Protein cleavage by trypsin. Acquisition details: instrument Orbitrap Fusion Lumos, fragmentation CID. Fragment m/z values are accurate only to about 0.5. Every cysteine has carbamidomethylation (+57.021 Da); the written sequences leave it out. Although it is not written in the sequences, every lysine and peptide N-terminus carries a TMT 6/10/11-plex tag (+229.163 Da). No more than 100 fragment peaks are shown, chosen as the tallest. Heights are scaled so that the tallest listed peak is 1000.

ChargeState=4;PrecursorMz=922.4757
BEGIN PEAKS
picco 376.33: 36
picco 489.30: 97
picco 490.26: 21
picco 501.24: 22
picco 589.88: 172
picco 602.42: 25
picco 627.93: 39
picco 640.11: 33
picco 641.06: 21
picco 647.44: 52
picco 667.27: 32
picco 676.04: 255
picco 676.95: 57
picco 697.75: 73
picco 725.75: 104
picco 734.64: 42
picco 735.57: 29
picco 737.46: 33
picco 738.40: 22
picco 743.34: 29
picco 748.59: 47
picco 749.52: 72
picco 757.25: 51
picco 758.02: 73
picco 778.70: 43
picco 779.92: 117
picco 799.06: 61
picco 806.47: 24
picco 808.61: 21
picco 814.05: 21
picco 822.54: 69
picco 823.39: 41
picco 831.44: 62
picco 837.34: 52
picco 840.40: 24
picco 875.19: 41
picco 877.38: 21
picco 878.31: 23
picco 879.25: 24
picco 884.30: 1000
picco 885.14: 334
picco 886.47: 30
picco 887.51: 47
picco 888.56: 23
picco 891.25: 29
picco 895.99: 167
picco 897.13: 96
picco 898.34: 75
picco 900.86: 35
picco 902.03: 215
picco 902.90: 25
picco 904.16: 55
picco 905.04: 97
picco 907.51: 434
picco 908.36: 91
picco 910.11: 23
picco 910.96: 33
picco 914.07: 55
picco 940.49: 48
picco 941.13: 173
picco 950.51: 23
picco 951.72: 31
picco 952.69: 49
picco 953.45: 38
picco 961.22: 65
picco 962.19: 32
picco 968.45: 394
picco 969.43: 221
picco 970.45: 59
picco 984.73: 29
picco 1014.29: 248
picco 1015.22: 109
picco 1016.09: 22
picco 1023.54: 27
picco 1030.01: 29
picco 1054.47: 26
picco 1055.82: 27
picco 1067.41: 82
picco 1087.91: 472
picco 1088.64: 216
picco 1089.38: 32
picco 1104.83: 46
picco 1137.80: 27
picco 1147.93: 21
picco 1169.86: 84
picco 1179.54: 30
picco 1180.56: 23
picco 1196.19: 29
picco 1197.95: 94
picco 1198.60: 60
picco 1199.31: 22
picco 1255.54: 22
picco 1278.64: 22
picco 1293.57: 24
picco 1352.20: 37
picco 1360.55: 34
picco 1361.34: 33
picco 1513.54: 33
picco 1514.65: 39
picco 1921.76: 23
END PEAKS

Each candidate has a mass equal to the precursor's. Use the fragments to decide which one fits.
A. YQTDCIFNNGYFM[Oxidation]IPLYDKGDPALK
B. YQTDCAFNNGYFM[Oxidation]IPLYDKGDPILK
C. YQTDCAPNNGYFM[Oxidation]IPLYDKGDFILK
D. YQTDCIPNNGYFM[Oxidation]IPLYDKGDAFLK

C, YQTDCAPNNGYFM[Oxidation]IPLYDKGDFILK.

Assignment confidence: 0.99
Fragment annotation:
884.30	y11^2+
1087.91	y14^2+
907.51	y19^3+
968.45	b6
676.04	b10^2+
1014.29	y13^2+
969.43	b6 13C
779.92	y15^3+
725.75	y14^3+
489.30	y2
1197.95	y16^2+
749.52	y4
1514.65	b11 13C
376.33	y1
1513.54	b11
737.46	b4
1179.54	b8
602.42	y3
1293.57	b9
1180.56	b8 13C
1278.64	y7
490.26	y2 13C